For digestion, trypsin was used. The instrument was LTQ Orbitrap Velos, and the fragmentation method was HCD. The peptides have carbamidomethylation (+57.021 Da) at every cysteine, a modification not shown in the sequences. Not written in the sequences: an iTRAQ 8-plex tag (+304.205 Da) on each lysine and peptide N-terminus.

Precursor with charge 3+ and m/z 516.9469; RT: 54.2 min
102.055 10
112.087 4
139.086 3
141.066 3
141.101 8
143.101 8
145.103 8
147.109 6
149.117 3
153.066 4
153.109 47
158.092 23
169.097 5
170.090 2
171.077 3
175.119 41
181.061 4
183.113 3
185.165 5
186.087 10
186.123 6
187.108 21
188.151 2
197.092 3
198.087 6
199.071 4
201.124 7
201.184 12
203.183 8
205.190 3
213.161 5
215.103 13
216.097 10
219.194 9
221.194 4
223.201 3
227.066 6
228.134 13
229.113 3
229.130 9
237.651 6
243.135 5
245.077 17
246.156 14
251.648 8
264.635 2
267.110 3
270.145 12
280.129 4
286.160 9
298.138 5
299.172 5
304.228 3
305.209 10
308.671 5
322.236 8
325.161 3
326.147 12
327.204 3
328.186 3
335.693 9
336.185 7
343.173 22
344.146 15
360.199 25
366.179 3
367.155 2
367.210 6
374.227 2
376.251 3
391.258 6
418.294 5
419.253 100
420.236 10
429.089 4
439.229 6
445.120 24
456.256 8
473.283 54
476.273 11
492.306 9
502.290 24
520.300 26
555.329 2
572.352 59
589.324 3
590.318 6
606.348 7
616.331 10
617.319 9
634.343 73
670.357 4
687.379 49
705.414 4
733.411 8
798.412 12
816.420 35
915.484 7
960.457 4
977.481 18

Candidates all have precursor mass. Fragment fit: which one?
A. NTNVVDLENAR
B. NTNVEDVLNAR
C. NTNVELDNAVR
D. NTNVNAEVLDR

B
How many b and y ions does each candidate match? 9 for A, 13 for B, 8 for C and 9 for D.

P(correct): 99%
Fragment assignments: imm. E 102.055, imm. R-NH3 112.087, y(1)-NH3 158.092, y(1) 175.119, internal VL-CO 185.165, internal NA 186.087, internal DV-CO 187.108, internal TN-H2O 198.087, internal VL 213.161, internal DV 215.103, internal TN 216.097, internal ED-H2O 227.066, internal LN 228.134, y(2)-NH3 229.130, internal ED 245.077, y(2) 246.156, internal LNA 299.172, whole tag 305.209, internal VLN 327.204, internal DVL 328.186, y(3)-NH3 343.173, internal VED 344.146, y(3) 360.199, a(1) 391.258, b(1) 419.253, y(4)-NH3 456.256, y(4) 473.283, a(2) 492.306, b(2)-H2O 502.290, b(2) 520.300, y(5)-NH3 555.329, y(5) 572.352, a(3) 606.348, b(3)-H2O 616.331, b(3)-NH3 617.319, b(3) 634.343, y(6)-NH3 670.357, y(6) 687.379, a(4) 705.414, b(4) 733.411, y(7)-H2O 798.412, y(7) 816.420, y(8) 915.484, b(6)-NH3 960.457, b(6) 977.481